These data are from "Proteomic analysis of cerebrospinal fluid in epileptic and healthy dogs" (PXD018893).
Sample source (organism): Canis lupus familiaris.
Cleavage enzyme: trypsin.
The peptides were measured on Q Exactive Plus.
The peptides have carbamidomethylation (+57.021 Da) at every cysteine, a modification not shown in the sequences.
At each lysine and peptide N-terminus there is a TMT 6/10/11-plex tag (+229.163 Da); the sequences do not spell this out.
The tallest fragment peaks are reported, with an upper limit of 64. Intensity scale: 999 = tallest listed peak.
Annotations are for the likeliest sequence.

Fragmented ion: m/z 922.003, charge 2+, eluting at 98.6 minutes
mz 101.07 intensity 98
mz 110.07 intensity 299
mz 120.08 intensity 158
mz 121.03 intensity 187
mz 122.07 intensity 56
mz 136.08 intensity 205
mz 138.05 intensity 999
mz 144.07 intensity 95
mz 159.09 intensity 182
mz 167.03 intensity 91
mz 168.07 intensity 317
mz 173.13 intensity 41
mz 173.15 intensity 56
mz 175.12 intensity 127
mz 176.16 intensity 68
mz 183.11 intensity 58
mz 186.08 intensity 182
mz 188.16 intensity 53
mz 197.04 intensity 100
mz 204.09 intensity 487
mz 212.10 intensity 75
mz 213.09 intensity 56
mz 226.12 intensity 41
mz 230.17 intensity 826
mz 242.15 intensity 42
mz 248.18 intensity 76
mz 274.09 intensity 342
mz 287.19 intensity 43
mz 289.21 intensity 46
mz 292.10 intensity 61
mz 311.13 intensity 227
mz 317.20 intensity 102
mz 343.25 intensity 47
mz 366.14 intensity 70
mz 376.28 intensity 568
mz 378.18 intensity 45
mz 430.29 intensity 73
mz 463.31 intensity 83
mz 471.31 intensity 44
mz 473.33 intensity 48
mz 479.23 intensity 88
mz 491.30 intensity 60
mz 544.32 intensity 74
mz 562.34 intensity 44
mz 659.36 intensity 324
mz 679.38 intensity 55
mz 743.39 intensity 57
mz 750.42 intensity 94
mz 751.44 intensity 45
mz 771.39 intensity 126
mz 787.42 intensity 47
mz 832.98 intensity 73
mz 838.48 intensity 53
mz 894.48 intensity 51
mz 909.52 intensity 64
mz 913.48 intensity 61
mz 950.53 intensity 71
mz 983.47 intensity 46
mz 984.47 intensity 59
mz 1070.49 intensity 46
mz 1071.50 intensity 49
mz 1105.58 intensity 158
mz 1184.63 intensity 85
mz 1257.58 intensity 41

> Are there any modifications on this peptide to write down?
The answer is no.

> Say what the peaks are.
376.28 = y1 | 491.30 = y2 | 838.48 = y5 | 909.52 = y6 | 1184.63 = y8 | 317.20 = b1 | 430.29 = b2 | 544.32 = b3 | 659.36 = b4 | 787.42 = b5 | 289.21 = a1 | 913.48 = p-NH3++ | 101.07 = imm. Q | 120.08 = imm. F | 230.17 = cleaved tag

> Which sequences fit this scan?
SLNDQFASFIDK [secure]

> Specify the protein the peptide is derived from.
Keratin 4 (KRT4, A0A8C0NYS3), residues 112 to 123.

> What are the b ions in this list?
b1, b2, b3, b4 and b5.

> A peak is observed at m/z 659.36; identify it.
m/z 659.36 is b4: the first 4 residues (SLND), charge 1+.